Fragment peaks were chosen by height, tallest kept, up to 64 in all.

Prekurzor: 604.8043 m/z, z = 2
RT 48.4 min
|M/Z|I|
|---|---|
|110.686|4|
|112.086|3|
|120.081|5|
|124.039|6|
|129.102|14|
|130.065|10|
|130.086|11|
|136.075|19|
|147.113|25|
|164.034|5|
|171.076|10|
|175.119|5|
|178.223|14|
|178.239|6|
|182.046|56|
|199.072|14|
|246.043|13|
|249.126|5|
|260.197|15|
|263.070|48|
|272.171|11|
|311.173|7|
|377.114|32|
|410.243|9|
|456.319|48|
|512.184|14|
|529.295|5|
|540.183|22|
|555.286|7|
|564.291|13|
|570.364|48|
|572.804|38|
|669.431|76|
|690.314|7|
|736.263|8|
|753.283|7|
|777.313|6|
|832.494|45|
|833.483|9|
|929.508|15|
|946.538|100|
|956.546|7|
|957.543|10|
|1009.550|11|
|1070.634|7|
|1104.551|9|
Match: DM(ox)NYVNPVIK
Posterior probability: 0.99
Not ruled out: n/a
Modifications: oxidation on M2
Chemical formula: C53H85N13O17S
Monoisotopic mass: 1207.5907 Da
Mass error: +2.8 ppm
Residues whose order the peaks leave open: D1-M2, P7-V8
Labelled peaks: 129.10 is y1-H2O; 130.09 is y1-NH3; 136.08 is imm(Y); 147.11 is y1; 199.07 is b2-CH4SO; 260.20 is y2; 263.07 is b2; 311.17 is internal VNP; 377.11 is b3; 410.24 is internal VNPV; 456.32 is y4; 570.36 is y5; 572.80 is precursor-CH4SO++; 669.43 is y6; 736.26 is b6-NH3; 753.28 is b6; 832.49 is y7; 929.51 is y8-NH3; 946.54 is y8

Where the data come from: The enzyme used for digestion was trypsin. The instrument was Orbitrap Fusion Lumos, and the fragmentation method was HCD.